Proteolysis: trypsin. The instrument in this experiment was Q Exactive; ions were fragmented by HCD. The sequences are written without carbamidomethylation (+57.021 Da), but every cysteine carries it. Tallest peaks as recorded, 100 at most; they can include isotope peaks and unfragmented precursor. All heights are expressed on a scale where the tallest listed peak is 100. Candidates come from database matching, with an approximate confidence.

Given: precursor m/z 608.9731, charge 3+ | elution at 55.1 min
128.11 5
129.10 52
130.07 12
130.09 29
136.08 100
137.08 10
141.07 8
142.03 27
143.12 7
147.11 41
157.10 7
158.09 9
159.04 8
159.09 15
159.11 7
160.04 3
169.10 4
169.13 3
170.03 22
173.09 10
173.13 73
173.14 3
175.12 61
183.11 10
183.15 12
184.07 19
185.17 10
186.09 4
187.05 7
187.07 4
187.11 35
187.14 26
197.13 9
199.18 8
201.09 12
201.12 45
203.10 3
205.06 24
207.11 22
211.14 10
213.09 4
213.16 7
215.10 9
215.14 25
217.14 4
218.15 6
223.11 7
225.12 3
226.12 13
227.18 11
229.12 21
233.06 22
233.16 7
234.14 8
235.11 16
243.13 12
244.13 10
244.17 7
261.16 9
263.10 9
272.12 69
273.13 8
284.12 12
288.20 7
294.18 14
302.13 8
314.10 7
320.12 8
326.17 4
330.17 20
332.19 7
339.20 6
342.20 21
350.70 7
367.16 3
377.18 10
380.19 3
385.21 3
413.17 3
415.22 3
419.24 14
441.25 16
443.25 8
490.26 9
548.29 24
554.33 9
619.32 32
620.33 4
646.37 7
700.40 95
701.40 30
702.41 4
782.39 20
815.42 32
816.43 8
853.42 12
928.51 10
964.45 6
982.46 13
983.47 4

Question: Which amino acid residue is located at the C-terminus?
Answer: The residue is arginine (R).

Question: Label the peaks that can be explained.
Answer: 175.12: y1+, 288.20: y2+, 419.24: y3+, 548.29: y4+, 619.32: y5+, 782.39: y6+, 853.42: y7+, 982.46: y8+, 201.12: b2+, 330.17: b3+, 443.25: b4+, 158.09: y1-NH3+, 964.45: y8-H2O+, 183.11: b2-H2O+, 173.13: a2+, 284.12: int. VDS-H2O, 302.13: int. VDS, 342.20: int. VEI, 415.22: int. IVDS, 136.08: Y immonium, 137.08: Y immonium isotope, 620.33: y5+ isotope, 983.47: y8+ isotope

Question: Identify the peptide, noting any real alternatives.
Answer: TVEIVDSVEAYAEMLR
Confidence: 99%

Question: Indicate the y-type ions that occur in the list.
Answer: y1, y2, y3, y4, y5, y6, y7 and y8.